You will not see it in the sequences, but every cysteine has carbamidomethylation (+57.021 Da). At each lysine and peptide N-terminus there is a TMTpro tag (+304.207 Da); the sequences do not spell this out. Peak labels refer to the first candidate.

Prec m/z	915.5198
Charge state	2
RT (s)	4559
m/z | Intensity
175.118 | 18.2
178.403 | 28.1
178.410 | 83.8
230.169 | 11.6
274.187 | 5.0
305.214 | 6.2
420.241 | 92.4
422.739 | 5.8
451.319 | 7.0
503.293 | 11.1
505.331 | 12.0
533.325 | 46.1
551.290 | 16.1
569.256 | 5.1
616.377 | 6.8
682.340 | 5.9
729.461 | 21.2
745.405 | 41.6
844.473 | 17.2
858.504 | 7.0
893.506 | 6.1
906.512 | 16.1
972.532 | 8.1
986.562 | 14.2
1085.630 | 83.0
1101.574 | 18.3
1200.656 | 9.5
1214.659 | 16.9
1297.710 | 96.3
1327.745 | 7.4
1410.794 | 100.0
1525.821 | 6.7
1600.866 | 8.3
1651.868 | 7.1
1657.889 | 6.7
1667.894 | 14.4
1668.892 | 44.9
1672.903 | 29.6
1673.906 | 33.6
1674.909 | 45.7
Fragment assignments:
- 175.118: y1
- 274.187: y2
- 305.214: intact tag
- 420.241: b1
- 503.293: y4
- 505.331: a2
- 533.325: b2
- 569.256: int. PDVQE
- 616.377: y5
- 682.340: int. PDVQEL
- 729.461: y6
- 745.405: b4
- 844.473: b5
- 858.504: y7
- 906.512: precursor-H2O^2
- 972.532: b6
- 986.562: y8
- 1085.630: y9
- 1101.574: b7
- 1200.656: y10
- 1214.659: b8
- 1297.710: y11
- 1327.745: b9
- 1410.794: y12
Call: DLPDVQELITQVR
Reliability: 0.99
Molecular formula: C74[13C]7H137N19[15N]2O26
Cleavages seen: 11 of 12
Protein match: Signal recognition particle subunit SRP68 (SRP68, Q9UHB9)
Location: 509-521
Neutral mass: 1829.025 Da

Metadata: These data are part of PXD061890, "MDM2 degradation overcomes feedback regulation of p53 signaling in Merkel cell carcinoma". Species: Homo sapiens. Digested with trypsin. These are HCD spectra acquired on Orbitrap Fusion Lumos.